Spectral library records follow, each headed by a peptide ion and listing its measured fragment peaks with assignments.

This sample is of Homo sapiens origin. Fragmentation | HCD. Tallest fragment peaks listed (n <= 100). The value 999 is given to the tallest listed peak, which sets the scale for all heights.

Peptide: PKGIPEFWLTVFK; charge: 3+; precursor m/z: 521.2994
101.071[37]
103.054[50]
104.053[71]
110.071[54]
115.087[73]
120.081[999] "imm(F)"
129.102[412] "y1-H2O"
130.065[150]
130.086[120] "y1-NH3"
132.081[100]
136.076[58]
143.081[37]
143.118[79]
147.113[232] "y1"
159.091[806] "imm(W)"
170.060[96]
173.128[106] "internal TV-CO"
175.086[90]
175.119[114]
185.164[60]
187.086[101]
191.084[38]
197.129[85] "y3^2"
199.108[133] "internal PE-CO"
201.123[130] "internal TV"
211.144[45] "internal IP"
215.139[55] "internal LT"
219.079[57]
226.154[168] "b2"
227.102[248] "internal PE"
232.140[58]
233.163[178]
272.176[83] "internal WL-CO"
276.170[76] "y2-H2O"
283.176[80] "b3"
294.181[515] "y2"
296.196[155] "internal LTV-H2O"
297.684[145]
299.061[79]
300.169[66] "internal WL"
301.059[58]
306.159[73] "internal FW-CO"
314.206[38] "internal LTV"
325.186[39]
327.203[131]
328.673[51]
334.154[101] "internal FW"
345.224[209]
348.192[41] "internal TVF"
349.682[40]
360.197[45]
362.707[47]
368.265[153] "a4"
371.218[113]
374.171[103] "internal PEF"
383.205[89] "internal WLT-H2O"
388.720[138] "y6-NH3^2"
393.249[178] "y3"
396.261[203] "b4"
401.218[58] "internal WLT"
444.293[267]
454.229[70]
464.258[79]
475.226[85]
480.283[51]
482.274[58]
494.297[500] "y4"
498.306[49]
509.273[53]
515.334[44]
525.302[48]
541.263[43]
543.327[62]
553.298[38]
560.249[39] "internal PEFW"
575.334[148]
588.309[121]
589.375[39] "y5-H2O"
594.360[58] "a6"
599.318[36]
607.381[661] "y5"
622.355[198] "b6"
629.343[50]
640.329[62]
656.341[104]
662.364[369]
664.362[42]
670.320[37]
672.370[45]
699.336[41]
716.370[71]
741.426[100] "a7"
763.433[49]
769.423[273] "b7"
775.446[47] "y6-H2O"
787.402[67]
793.460[421] "y6"
940.525[128] "y7"
955.504[88] "b8"
969.498[47]
Confidence in the match: firm, 99%

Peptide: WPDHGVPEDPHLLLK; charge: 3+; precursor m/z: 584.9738
110.071[310] "imm(H)"
120.081[118]
129.102[846] "y1-H2O"
130.065[148]
130.086[513] "y1-NH3"
132.081[250]
136.076[284]
147.113[758] "y1"
157.134[202]
159.092[999] "imm(W)"
166.061[190]
170.060[239]
175.119[112]
185.128[101]
195.088[95]
199.108[142]
199.181[150]
207.124[169]
223.156[92]
224.119[85]
227.103[188]
227.176[118]
235.119[805]
244.130[116]
251.150[192]
253.094[151]
260.197[350] "y2"
275.207[202]
276.146[90]
277.107[114]
294.156[168] "internal HGV"
299.172[139]
305.619[92]
310.115[111] "internal DHG"
312.215[337] "y5^2"
342.129[366] "internal PED"
346.224[100]
348.203[317] "internal PHL"
350.147[126] "internal PDH"
360.742[887] "y6^2"
364.234[97] "internal HLL"
373.281[202] "y3"
390.236[90]
392.229[197]
406.686[86]
407.167[197] "internal PDHG"
433.294[92]
461.286[378] "internal PHLL"
477.319[135] "internal HLLL"
478.240[229]
484.186[147]
486.365[375] "y4"
506.236[478] "internal PDHGV"
519.199[85]
531.303[191] "y9^2"
537.304[204]
546.378[117]
565.253[96] "a5"
574.371[233] "internal PHLLL"
576.224[226]
576.314[90]
593.247[247] "b5"
597.781[94]
600.247[90]
620.283[115]
623.424[431] "y5"
625.767[192]
628.239[831]
634.280[137] "b11^2"
635.280[154]
647.293[195]
650.388[175]
664.322[270] "a6"
675.289[391]
682.309[95]
689.328[116] "internal PEDPHL"
692.310[435] "b6"
692.847[85]
713.333[135]
720.478[603] "y6"
741.323[243]
758.440[240]
802.409[218]
812.365[85]
813.454[199]
835.501[157] "y7"
847.355[175]
901.388[100]
915.495[101]
924.488[106]
941.408[137]
942.491[178]
964.553[93] "y8"
985.577[120]
1013.524[186]
1016.413[427]
1033.438[353] "b9"
1061.599[350] "y9"
1113.467[97]
1130.493[83] "b10"
Confidence in the match: firm, 99%

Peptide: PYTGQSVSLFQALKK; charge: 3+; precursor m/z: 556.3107
101.071[190] "imm(Q)"
102.055[47]
110.071[218]
120.081[946] "imm(F)"
129.102[999] "y1-H2O"
130.065[50]
130.086[294] "y1-NH3"
136.076[554] "imm(Y)"
141.102[111]
147.113[449] "y1"
157.134[48]
159.077[59] "internal TG"
159.091[159]
159.112[136]
169.097[208]
173.128[246] "internal SL-CO"
175.118[228]
183.149[113]
185.091[54]
186.086[46] "internal GQ"
187.144[112]
199.180[133]
201.123[115] "internal SL"
211.143[133]
227.102[46]
233.128[735] "a2"
233.164[186] "internal LF-CO"
242.186[150] "internal LK"
247.107[152] "internal YT-H2O"
256.129[48]
257.197[66] "y2-H2O"
258.108[60]
261.123[266] "b2"
261.158[131] "internal LF"
265.118[54] "internal YT"
275.207[204] "y2"
276.134[175] "internal FQ"
282.181[64]
287.134[131] "internal TGQ"
308.639[165]
313.119[56]
313.222[47] "internal ALK"
316.769[83]
317.644[63]
333.211[113]
347.171[192] "internal FQA"
362.170[112] "b3"
367.731[61] "y6^2"
374.169[101] "internal TGQS"
388.211[51]
388.292[133] "y3"
401.691[135]
403.163[102]
405.824[57]
405.867[51]
410.695[124]
459.331[305] "y4"
460.253[113] "internal LFQA"
460.329[48]
464.254[53]
467.788[144] "y8^2"
473.233[52]
532.206[52]
538.476[53]
538.540[55]
538.605[48]
546.331[61]
547.245[237] "b5"
550.306[106] "p-H2O^3"
569.376[59]
570.363[60] "y5-NH3"
577.333[107]
587.390[251] "y5"
597.408[51]
598.413[57]
599.247[62]
616.271[380] "b6-H2O"
634.282[323] "b6"
653.375[55] "y12^2"
661.333[46]
670.861[103]
703.906[251] "y13^2"
707.380[114]
708.374[47]
715.338[52] "b7-H2O"
727.606[47]
733.357[55] "b7"
734.456[679] "y6"
758.469[48]
785.430[62] "y14^2"
785.933[143]
802.369[140] "b8-H2O"
803.382[126]
819.401[49]
820.381[118] "b8"
828.499[127]
847.543[242] "y7"
934.572[996] "y8"
1033.632[166] "y9"
1120.665[223] "y10"
Confidence in the match: firm, 99%

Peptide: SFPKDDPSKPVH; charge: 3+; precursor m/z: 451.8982
99.092[35]
101.071[54]
102.055[60]
104.053[16]
110.072[232] "imm(H)"
112.087[39]
115.087[42]
117.103[63]
120.081[374] "imm(F)"
127.087[16]
129.066[15]
129.102[468]
130.086[46]
136.076[232]
143.082[17]
143.118[36]
147.113[68]
155.081[36]
156.077[526] "y1"
157.098[35] "internal PS-CO"
158.093[18]
162.092[88]
167.082[50] "internal PS-H2O"
169.133[16] "internal PV-CO"
173.129[59]
175.119[245]
178.053[18]
183.113[48]
185.092[35] "internal PS"
193.097[142]
195.039[30]
197.128[46] "internal PV"
201.123[49]
205.098[17]
207.113[999] "a2"
210.025[76]
211.108[46]
213.087[27] "internal DP"
215.139[66]
216.135[17] "internal SK"
226.119[40]
226.155[130] "internal PK"
228.134[61]
232.139[16] "y4-NH3^2"
235.107[68] "b2"
244.165[17]
246.155[30]
255.145[42] "y2"
272.172[15]
274.186[16]
288.203[18]
313.186[70] "internal PSK"
323.686[28] "y6-H2O^2"
332.692[315] "y6^2"
341.182[78] "internal PKD"
345.226[38]
352.198[220] "y3"
359.156[34] "internal KDD"
373.864[157] "y10^3"
387.151[54]
387.199[57]
392.702[42]
416.262[35]
428.215[18] "internal DPSK"
447.720[17] "y8^2"
449.248[34]
456.209[326] "internal PKDD"
469.244[15]
470.246[18]
474.264[17]
480.292[46] "y4"
509.309[49] "internal PSKPV"
511.767[111] "y9^2"
531.290[40]
551.287[35] "y10-H2O^2"
560.293[272] "y10^2"
562.288[70]
567.328[82] "y5"
568.239[40]
574.177[40]
603.299[45]
612.293[16]
640.293[29] "internal PKDDPS"
659.350[33]
660.339[54]
664.379[216] "y6"
674.347[228]
683.263[141]
690.310[71] "b6"
700.244[32]
757.266[51]
768.390[67]
779.400[43] "y7"
785.379[43]
802.284[17]
805.358[37]
867.454[33]
894.432[109] "y8"
895.425[36]
964.510[80]
Confidence in the match: firm, 99%